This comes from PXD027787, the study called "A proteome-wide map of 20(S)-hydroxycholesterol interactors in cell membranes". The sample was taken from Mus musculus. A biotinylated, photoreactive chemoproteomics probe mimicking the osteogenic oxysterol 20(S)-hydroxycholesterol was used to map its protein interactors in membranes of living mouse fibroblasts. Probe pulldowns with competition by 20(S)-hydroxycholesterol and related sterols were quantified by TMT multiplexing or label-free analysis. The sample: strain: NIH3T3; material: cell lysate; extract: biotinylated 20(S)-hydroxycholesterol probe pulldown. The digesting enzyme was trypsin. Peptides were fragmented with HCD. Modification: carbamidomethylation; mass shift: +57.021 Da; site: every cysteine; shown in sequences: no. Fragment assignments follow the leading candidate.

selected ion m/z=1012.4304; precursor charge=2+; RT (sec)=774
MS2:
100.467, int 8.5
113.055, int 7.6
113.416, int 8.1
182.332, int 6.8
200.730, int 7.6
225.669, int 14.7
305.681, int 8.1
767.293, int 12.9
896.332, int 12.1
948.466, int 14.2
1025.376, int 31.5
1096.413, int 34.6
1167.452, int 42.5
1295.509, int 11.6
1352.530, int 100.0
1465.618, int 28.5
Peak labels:
y6	767.293
y7	896.332
y8	1025.376
y9	1096.413
y10	1167.452
y11	1295.509
y12	1352.530
y13	1465.618
Candidate: SGTGQQLGQAAEESNCCAR (confidence 90%)
Modifications: only the fixed ones
Chemical formula: C76H126N28O33S2
Monoisotopic mass: 2022.8484 Da
Explained intensity: 78%
Bond coverage: 8 of 18
Observed mass: 2022.846 Da
Order not shown by the fragments: S1-Q6, S14-R19